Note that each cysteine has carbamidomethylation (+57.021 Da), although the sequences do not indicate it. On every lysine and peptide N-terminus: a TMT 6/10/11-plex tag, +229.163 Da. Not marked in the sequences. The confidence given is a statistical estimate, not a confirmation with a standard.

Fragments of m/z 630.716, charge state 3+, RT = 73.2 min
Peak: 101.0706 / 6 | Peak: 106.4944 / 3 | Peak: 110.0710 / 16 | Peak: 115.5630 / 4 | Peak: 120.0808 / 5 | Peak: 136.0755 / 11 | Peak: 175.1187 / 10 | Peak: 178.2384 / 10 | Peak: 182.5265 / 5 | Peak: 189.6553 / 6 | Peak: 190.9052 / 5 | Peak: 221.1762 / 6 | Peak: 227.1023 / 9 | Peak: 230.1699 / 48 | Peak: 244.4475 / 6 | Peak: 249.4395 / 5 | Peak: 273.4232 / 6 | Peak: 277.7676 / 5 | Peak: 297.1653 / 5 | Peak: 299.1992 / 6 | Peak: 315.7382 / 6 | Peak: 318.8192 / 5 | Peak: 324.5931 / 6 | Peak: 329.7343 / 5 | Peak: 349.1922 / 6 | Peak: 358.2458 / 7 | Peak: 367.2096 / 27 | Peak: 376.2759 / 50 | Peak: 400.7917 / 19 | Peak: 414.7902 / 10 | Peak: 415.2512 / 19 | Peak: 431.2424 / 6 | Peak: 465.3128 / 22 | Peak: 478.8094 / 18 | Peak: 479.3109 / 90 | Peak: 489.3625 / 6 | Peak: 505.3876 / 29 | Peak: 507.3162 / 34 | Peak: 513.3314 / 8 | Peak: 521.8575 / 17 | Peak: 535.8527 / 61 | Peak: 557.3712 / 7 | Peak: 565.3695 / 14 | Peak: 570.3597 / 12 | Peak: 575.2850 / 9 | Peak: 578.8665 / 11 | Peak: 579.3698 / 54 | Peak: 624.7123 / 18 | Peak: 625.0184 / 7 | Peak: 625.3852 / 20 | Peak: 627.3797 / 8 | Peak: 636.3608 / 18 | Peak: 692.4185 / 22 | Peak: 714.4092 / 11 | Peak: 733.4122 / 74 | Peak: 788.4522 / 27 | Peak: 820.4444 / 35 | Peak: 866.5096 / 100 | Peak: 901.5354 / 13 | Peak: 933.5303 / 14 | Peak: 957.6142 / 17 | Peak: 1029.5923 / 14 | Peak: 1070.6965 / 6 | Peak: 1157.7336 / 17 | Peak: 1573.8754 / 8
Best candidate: KAGLELSPEMK
Match probability: 0.99
Molecular formula: C76[13C]12H151N16[15N]3O23S | Calculated monoisotopic mass: 1889.1265 Da | Share of listed intensity explained: 54% | From protein: Calbindin (CALB1, A0ABI7YN78) | Residues: 49-59
Peak labels: 376.2759 -> y1; 507.3162 -> y2; 636.3608 -> y3; 733.4122 -> y4; 367.2096 -> y4^2; 820.4444 -> y5; 933.5303 -> y6; 329.7343 -> b2^2; 358.2458 -> b3^2; 414.7902 -> b4^2; 957.6142 -> b5; 479.3109 -> b5^2; 1070.6965 -> b6; 535.8527 -> b6^2; 1157.7336 -> b7; 579.3698 -> b7^2; 692.4185 -> b9^2; 570.3597 -> b7-18^2; 624.7123 -> parent-18^3; 227.1023 -> internal PE; 230.1699 -> intact tag

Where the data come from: Taxonomy: Felis catus. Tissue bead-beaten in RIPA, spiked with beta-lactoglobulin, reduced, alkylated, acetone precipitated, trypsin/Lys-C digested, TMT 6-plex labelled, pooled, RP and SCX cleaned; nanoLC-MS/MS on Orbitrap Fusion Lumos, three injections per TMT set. Recorded for this sample: material: kidney cortex. Proteolysis was carried out with trypsin. Instrument of acquisition: Orbitrap Fusion Lumos.